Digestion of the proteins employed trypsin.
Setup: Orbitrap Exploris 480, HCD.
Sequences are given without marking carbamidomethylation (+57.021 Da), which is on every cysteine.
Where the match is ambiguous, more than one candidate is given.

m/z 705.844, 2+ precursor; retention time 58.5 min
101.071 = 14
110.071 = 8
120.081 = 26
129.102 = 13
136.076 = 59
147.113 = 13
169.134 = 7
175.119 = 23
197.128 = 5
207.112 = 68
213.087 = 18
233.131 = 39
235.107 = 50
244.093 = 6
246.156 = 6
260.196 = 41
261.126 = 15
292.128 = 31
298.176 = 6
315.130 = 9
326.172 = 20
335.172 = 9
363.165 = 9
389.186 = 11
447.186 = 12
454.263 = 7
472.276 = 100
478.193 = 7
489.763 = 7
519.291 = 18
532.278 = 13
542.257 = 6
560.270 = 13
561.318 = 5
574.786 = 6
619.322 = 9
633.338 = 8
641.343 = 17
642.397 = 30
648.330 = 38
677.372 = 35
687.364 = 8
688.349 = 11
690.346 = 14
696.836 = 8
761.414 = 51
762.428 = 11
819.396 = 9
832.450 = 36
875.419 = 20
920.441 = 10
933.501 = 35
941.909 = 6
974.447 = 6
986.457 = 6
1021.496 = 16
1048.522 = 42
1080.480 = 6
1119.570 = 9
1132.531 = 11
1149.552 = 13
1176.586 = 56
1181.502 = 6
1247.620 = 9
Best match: YAGADTALETTAAR [high]
PTMs: none
Chemical formula: C59H95N17O23
Calculated mass: 1409.6787 Da
Explained intensity: 47%
Backbone bonds with an ion: 11 of 13
Order taken from the database: T10-A12
Fragment assignments:
mz,ion
175.119,y1 +R
246.156,y2 +A
519.291,y5 +TTA
648.330,y6 +E
761.414,y7 +L
832.450,y8 +A
933.501,y9 +T
1048.522,y10 +D
1119.570,y11 +A
1176.586,y12 +G
1247.620,y13 +A
235.107,b2 +YA
292.128,b3 +G
363.165,b4 +A
478.193,b5 +D
207.112,a2
335.172,a4
696.836,precursor-18^2
244.093,internal-GAD
315.130,internal-AGAD
136.076,imm. Y